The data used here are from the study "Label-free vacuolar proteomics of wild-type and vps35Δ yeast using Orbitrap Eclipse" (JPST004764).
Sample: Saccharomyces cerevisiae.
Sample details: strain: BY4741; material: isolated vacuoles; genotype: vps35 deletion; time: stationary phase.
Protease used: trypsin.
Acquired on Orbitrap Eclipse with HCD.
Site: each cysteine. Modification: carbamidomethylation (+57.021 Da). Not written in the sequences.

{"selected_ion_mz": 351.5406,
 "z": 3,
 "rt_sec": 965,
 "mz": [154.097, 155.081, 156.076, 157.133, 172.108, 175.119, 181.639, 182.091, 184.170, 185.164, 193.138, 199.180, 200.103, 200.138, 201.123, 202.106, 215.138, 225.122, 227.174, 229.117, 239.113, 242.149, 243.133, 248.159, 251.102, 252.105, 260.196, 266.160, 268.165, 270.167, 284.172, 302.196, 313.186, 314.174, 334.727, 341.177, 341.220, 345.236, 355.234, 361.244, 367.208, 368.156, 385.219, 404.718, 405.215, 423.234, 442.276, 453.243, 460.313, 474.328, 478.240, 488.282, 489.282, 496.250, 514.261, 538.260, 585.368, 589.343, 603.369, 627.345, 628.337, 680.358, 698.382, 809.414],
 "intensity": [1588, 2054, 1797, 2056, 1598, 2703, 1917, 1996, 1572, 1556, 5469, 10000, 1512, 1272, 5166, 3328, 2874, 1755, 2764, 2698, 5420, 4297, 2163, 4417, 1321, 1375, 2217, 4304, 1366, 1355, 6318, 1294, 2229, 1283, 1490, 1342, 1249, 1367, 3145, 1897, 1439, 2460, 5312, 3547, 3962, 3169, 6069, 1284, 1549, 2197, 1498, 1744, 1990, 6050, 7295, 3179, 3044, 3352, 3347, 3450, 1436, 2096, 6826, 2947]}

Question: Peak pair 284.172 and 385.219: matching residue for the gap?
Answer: Measured gap 101.047 versus residue mass 101.048: a match to threonine (T).

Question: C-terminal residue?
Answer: K, that is, lysine.

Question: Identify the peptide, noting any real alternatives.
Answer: LLQAIETHK - 99%

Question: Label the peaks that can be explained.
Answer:
a2	199.180
y4	514.261
y6	698.382
y2	284.172
y4-H2O	496.250
y3	385.219
y2-H2O	266.160
y7-NH3(2+)	405.215
y7-H2O(2+)	404.718
y5	627.345
b3	355.234
y7-NH3	809.414
b2	227.174
internal ETH	368.156
internal LQA	313.186
y3-H2O	367.208
y6-NH3(2+)	341.177
y5(2+)	314.174